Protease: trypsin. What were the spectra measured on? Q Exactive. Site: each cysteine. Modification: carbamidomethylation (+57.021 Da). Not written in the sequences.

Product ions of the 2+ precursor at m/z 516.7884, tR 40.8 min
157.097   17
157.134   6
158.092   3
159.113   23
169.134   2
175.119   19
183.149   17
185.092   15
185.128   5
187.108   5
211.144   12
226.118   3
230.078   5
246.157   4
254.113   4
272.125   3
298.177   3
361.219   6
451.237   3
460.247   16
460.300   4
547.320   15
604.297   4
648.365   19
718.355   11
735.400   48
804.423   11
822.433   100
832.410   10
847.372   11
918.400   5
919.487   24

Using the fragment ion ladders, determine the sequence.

The precursor ion (m/z 516.7884, charge 2+) has a neutral mass of 1031.562 Da.

y series, reading in from the C-terminus, initial value water plus a proton (19.018):
y1 175.119: +156.101 = R
y3 361.219: +186.100 = possibly S + V
y5 547.320: +186.101 = possibly S + V
y6 648.365: +101.045 = T
y7 735.400: +87.035 = S
y8 822.433: +87.033 = S
y9 919.487: +97.054 = P
From: last y ion; to: whole peptide (MH+); difference: 113.08 = L/I

From the N-terminus, the b series, with one proton (1.007) as its origin:
b2 211.144: +210.137 = possibly L/I + P
b3 298.177: +87.033 = S

That gives LPSST[gap 186.101][gap 186.100]R; these steps do not settle the rest. L stands for leucine or isoleucine, which have the same mass.

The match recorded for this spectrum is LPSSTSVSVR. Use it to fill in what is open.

186.101: SV, 186.100 by calculation
186.100: SV, 186.100 by calculation
The peptide's calculated mass is 1031.561 Da.

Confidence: near certain
Fragment assignments: y1 (175.119) | y3 (361.219) | y5 (547.320) | y6 (648.365) | y7 (735.400) | y8 (822.433) | y9 (919.487) | y9²⁺ (460.247) | b2 (211.144) | b3 (298.177) | y1-NH3 (158.092) | y8-H2O (804.423) | y9-H2O²⁺ (451.237) | a2 (183.149) | int(PS-CO) (157.097) | int(SV-CO) (159.113) | int(PS) (185.092) | int(SV) (187.108) | int(PSS-H2O) (254.113) | int(PSS) (272.125)